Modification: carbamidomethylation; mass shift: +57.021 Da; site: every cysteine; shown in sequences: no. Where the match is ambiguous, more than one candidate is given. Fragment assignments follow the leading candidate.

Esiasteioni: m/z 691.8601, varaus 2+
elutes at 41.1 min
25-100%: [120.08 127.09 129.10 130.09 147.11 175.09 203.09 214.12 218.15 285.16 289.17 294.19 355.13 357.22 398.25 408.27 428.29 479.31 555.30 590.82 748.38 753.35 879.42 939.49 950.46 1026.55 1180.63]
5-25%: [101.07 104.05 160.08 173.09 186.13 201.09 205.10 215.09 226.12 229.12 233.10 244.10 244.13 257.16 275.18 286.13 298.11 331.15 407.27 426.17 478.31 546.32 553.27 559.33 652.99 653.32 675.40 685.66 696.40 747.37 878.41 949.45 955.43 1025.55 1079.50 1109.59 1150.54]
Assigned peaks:
  101.07 imm(Q)
  104.05 imm(M)
  129.10 y1-H2O
  130.09 y1-NH3
  147.11 y1
  175.09 a2
  203.09 b2
  218.15 y2
  331.15 b4
  428.29 y4
  555.30 y10^2+
  559.33 y5
  590.82 y11^2+
  696.40 y6
  939.49 y8
  955.43 b9
  1109.59 y10
  1180.63 y11
Peptide: AMAGLDQHMPLAK (99%)
Precursor error: +15.2 ppm
Intensity explained: 38%
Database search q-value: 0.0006
Protein: Aldehyde-alcohol dehydrogenase (adhE, A0AAW9JXB7)
Residues: 52-64
Measured neutral mass: 1381.706 Da

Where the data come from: Sample details: material: bacterial cells; medium: meat simulation medium; time: exponential growth phase. Protease used: trypsin. Recorded with HCD fragmentation (instrument: Q Exactive HF-X).